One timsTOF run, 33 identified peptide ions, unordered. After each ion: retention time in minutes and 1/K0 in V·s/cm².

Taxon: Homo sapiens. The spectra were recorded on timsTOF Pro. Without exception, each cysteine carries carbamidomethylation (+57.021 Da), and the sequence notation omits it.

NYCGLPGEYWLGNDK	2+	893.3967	69.1	1.108
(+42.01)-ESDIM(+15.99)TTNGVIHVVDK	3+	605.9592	39.1	0.802
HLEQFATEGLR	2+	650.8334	39.9	0.960
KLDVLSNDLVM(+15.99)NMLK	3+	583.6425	77.6	0.820
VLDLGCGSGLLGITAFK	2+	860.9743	86.5	1.112
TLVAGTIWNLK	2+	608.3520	70.2	0.935
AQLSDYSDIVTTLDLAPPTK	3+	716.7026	88.1	0.996
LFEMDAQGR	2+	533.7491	41.9	0.855
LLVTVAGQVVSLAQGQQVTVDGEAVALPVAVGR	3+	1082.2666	101.7	1.112
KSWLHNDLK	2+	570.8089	23.1	0.900
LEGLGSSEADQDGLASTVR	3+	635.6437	53.3	0.900
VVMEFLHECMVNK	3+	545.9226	58.4	0.786
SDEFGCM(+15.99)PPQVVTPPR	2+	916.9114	52.5	1.085
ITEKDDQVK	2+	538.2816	14.2	0.870
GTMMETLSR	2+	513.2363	37.1	0.837
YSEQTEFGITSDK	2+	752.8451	42.8	0.997
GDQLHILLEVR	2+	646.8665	60.7	0.981
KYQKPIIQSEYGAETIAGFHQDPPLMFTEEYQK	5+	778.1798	71.4	1.011
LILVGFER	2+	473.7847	62.9	0.835
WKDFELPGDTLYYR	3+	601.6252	70.9	0.860
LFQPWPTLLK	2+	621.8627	83.3	0.922
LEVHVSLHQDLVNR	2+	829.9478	47.4	1.093
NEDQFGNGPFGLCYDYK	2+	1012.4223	70.7	1.204
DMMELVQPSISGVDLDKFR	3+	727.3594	87.0	0.902
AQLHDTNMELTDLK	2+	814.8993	45.1	1.084
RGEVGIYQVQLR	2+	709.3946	45.6	0.989
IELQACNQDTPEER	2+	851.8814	36.4	1.037
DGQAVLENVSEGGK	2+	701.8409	41.4	0.983
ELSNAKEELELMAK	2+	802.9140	51.2	1.101
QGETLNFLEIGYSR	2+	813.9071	77.1	1.055
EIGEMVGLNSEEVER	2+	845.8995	56.8	1.059
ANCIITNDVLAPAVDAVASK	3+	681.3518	79.5	0.977
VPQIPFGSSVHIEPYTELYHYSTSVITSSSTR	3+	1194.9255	88.0	1.211